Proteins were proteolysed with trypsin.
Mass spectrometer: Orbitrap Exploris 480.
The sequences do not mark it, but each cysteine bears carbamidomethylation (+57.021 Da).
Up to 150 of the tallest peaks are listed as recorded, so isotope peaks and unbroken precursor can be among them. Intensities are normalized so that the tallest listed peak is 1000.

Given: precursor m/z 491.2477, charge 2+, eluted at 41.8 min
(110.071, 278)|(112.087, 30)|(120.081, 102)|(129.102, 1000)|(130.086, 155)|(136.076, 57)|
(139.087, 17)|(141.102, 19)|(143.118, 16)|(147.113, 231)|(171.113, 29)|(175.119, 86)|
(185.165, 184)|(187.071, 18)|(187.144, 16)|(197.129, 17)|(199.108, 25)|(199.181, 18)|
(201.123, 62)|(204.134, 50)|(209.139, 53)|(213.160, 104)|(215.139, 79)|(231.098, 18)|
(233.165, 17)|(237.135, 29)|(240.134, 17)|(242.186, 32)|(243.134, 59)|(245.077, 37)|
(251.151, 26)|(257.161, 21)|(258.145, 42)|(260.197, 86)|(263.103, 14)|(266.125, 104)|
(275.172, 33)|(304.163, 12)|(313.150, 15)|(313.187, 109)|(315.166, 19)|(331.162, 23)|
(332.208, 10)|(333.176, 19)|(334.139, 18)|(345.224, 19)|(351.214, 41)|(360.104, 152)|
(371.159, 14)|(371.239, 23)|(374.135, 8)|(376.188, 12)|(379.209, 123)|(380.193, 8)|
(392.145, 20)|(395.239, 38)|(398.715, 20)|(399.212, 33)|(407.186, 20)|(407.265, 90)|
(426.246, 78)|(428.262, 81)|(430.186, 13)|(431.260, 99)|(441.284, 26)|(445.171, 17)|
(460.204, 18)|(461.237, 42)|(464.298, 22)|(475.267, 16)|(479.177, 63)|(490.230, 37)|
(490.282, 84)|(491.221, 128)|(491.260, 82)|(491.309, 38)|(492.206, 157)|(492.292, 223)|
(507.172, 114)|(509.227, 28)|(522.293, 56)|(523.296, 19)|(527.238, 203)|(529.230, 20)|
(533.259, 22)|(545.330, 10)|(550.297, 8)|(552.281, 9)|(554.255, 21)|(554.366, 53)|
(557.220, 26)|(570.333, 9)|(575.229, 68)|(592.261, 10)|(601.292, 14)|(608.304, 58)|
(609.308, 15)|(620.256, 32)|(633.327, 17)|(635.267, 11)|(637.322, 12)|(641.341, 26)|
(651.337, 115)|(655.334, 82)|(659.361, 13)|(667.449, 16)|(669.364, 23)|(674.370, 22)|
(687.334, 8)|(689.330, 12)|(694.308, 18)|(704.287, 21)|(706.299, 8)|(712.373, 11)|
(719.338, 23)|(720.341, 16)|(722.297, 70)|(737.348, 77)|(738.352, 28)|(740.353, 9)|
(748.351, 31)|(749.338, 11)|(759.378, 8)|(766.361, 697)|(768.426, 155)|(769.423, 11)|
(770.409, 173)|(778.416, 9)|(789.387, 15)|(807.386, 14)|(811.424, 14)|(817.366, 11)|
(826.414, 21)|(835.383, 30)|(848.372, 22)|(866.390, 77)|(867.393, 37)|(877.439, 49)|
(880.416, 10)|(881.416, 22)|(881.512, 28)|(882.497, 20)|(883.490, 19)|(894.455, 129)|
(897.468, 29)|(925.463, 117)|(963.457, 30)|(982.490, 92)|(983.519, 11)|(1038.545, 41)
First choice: SKDEDFLK
Match confidence: very strong, 99%
Close rivals: n/a
Modified residues: none
Precursor mass error: -0.6 ppm
Share of listed intensity explained: 40%
Bond coverage: 7 of 7
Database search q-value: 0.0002
Neutral mass: 980.481 Da
Residues the ladder does not order: none
Peak assignments:
120.08	F immonium
129.10	y1-H2O
130.09	y1-NH3
147.11	y1
199.11	b2-NH3
242.19	y2-H2O
260.20	y2
313.15	b3-H2O
331.16	b3
360.10	internal DED
374.14	internal EDF-H2O
376.19	internal DFL
392.15	internal EDF
407.27	y3
460.20	b4
507.17	internal DEDF
522.29	y4
523.30	y4+i
557.22	b5-H2O
575.23	b5
633.33	y5-H2O
651.34	y5
694.31	a6
704.29	b6-H2O
722.30	b6
748.35	y6-H2O
749.34	y6-NH3
766.36	y6
807.39	a7
817.37	b7-H2O
835.38	b7
877.44	y7-NH3
894.46	y7